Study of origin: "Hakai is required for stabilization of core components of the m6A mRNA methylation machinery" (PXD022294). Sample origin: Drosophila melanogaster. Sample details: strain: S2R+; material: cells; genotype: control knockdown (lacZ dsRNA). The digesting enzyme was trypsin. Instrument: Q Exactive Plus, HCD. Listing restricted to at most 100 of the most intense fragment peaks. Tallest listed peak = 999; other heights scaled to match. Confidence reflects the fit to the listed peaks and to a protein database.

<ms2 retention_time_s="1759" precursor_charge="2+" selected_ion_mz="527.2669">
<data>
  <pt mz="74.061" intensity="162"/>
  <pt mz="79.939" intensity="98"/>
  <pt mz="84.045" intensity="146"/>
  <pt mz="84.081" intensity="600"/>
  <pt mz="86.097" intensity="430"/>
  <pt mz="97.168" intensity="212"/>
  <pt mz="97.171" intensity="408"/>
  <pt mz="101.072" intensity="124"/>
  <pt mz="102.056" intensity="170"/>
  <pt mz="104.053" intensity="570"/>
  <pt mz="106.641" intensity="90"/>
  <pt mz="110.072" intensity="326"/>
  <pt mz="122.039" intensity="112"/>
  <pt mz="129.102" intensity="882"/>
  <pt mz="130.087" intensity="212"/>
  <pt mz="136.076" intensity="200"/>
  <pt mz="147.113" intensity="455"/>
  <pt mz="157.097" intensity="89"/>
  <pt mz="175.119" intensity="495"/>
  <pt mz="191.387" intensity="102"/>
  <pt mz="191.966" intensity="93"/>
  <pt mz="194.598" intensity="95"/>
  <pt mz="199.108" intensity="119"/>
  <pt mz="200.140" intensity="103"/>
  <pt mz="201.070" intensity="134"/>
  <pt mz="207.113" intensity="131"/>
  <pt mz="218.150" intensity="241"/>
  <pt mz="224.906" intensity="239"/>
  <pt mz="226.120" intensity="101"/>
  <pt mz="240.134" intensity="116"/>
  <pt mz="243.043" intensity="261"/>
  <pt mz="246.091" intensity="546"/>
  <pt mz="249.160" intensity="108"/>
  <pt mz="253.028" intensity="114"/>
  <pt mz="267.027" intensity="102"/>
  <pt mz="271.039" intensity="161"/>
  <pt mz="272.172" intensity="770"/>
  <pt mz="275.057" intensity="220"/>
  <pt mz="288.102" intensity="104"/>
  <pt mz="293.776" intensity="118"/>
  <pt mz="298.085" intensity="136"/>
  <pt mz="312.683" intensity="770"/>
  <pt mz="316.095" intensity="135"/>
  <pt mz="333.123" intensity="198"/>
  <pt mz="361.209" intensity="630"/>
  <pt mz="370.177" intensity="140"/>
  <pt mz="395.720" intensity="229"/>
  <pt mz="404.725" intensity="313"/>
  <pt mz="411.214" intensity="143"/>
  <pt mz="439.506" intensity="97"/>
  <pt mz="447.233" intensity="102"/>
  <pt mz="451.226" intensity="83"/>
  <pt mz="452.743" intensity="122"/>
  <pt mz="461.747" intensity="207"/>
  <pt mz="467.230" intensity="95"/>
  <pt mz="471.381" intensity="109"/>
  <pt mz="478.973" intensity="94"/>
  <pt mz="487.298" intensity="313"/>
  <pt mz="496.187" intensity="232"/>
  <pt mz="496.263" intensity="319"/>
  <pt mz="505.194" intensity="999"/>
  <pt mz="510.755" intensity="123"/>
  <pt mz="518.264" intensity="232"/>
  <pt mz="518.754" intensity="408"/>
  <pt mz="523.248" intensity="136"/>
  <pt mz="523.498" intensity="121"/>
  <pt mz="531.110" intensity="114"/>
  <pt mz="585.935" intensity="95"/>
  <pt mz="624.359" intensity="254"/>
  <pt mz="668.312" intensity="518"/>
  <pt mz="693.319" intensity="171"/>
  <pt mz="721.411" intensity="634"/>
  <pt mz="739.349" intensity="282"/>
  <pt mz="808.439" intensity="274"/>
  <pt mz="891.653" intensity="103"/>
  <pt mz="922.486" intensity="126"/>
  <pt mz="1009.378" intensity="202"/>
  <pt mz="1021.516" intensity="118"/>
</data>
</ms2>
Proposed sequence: MNSPHNVVR (99%)
Mods: none; Intensity explained: 35%; Backbone bonds with an ion: 6 of 8; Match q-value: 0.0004; Taxon: Drosophila melanogaster; Precursor neutral mass: 1052.519 Da; Residues the ladder does not order: N6-V8
Ions assigned:
imm. M: 104.053
imm. H: 110.072
y1: 175.119
b2: 246.091
y5++: 312.683
b3-NH3: 316.095
b3: 333.123
y6++: 361.209
y7-H2O++: 395.720
y7++: 404.725
y8-H2O++: 452.743
y8++: 461.747
y4: 487.298
prec-H2O++: 518.264
prec-NH3++: 518.754
y5: 624.359
y6: 721.411
y7: 808.439
y8: 922.486